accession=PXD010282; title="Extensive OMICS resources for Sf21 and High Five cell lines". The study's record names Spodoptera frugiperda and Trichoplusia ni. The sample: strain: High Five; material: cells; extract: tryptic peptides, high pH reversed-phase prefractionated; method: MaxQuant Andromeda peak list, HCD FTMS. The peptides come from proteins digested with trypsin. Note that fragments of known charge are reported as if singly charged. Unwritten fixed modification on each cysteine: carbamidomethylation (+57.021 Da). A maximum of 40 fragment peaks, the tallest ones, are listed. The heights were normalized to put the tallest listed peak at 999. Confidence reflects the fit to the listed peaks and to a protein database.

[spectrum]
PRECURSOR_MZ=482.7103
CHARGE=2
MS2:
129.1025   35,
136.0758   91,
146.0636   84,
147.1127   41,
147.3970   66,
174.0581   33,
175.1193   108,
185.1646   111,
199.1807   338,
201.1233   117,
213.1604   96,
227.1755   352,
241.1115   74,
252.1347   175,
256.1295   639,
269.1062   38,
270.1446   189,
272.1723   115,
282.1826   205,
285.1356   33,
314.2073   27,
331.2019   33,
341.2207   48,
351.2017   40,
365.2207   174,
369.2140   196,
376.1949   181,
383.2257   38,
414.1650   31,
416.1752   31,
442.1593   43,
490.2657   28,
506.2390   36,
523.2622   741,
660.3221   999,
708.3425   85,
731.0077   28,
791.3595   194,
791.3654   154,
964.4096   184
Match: (+42.01)-MMHFSNR (high)
Modified residues: acetylation on the N-terminus
Elemental formula: C40H61N13O11S2
Explained intensity: 43%
Bond coverage: 5 of 6
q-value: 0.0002
From protein: long-chain-fatty-acid--CoA ligase (LOC113493061, A0A7E5VEE1)
Location: 1-7
Taxon: Trichoplusia ni
Measured neutral mass: 963.406 Da
Assignments:
  660.3221 y5
  523.2622 y4
  791.3595 y6
  964.4096 p
  376.1949 y3
  175.1193 y1
  146.0636 a1
  442.1593 b3
  506.2390 y4-NH3
  174.0581 b1
  416.1752 MHF internal
  414.1650 a3